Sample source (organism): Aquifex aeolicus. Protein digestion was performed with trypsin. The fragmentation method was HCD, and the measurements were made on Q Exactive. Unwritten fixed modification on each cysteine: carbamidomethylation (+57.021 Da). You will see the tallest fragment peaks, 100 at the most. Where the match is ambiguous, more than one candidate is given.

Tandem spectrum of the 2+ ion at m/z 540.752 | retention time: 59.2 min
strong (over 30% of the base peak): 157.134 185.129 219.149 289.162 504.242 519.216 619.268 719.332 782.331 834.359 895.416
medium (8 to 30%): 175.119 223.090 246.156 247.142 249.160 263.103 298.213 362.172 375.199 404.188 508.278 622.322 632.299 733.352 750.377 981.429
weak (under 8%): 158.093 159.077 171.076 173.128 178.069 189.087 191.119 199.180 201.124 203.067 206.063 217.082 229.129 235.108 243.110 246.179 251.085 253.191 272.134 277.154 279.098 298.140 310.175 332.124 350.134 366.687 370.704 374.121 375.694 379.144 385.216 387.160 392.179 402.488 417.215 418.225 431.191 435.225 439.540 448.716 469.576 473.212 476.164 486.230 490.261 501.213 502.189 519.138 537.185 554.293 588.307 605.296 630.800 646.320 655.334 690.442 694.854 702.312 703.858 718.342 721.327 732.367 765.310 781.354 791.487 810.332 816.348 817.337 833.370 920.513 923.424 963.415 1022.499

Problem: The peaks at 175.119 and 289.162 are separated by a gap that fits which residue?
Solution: The gap equals 114.043 and corresponds to asparagine (N), which has a residue mass of 114.043.

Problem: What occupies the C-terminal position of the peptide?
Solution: Arginine, R.

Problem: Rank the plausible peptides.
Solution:
* VFDSLN(+0.98)DNR (99%)

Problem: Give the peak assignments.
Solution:
* 158.09 = y1-NH3
* 175.12 = y1
* 219.15 = a2
* 247.14 = b2
* 272.13 = y2-NH3
* 289.16 = y2
* 332.12 = int(FDS-H2O)
* 350.13 = int(FDS)
* 362.17 = b3
* 387.16 = y3-NH3
* 404.19 = y3
* 431.19 = b4-H2O
* 502.19 = y4-NH3
* 519.22 = y4
* 632.30 = y5
* 702.31 = y6-NH3
* 719.33 = y6
* 816.35 = y7-H2O
* 817.34 = y7-NH3
* 834.36 = y7
* 963.42 = y8-H2O
* 981.43 = y8